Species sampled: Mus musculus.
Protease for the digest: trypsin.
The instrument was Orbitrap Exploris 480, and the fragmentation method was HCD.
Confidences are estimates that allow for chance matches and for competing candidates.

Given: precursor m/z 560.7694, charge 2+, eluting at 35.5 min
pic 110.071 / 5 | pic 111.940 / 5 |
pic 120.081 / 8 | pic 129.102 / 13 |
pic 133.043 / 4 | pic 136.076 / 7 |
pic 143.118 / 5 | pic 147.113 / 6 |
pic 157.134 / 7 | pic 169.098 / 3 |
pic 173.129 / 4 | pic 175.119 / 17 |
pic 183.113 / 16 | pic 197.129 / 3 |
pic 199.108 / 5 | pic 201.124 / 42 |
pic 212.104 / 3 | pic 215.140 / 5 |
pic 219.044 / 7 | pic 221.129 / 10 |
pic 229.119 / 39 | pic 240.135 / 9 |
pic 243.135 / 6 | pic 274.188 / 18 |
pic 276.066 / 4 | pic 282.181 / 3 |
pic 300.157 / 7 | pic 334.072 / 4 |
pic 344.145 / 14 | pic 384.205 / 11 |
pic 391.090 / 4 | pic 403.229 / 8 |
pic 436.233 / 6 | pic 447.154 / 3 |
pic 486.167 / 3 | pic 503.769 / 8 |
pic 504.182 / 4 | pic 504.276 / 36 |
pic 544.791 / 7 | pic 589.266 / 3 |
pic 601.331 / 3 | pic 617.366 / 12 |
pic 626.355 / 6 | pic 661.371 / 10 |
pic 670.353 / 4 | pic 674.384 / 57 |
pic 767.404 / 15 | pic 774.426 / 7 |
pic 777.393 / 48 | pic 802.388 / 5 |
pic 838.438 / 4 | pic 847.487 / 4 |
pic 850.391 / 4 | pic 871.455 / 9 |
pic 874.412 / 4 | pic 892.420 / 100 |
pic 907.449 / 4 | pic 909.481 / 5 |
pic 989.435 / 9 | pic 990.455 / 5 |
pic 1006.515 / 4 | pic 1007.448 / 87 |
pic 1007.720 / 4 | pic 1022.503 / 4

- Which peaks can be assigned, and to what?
  175.12 y1
274.19 y2
403.23 y3
504.28 y4
617.37 y5
674.38 y6
777.39 y7
892.42 y8
1007.45 y9
229.12 b2
344.15 b3
447.15 b4
504.18 b5
874.41 y8-H2O
989.44 y9-H2O
486.17 b5-H2O
201.12 a2
197.13 int LT-H2O
215.14 int LT
219.04 int DC
276.07 int DCG
334.07 int DDC
391.09 int DDCG

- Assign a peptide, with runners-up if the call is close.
  LDDCGLTEVR [99%]

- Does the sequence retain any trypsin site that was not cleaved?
  The peptide contains none.

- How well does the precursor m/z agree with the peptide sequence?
  theoretical_mz=560.7688; error=+1.1 ppm.

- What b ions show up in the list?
  b2, b3, b4 and b5.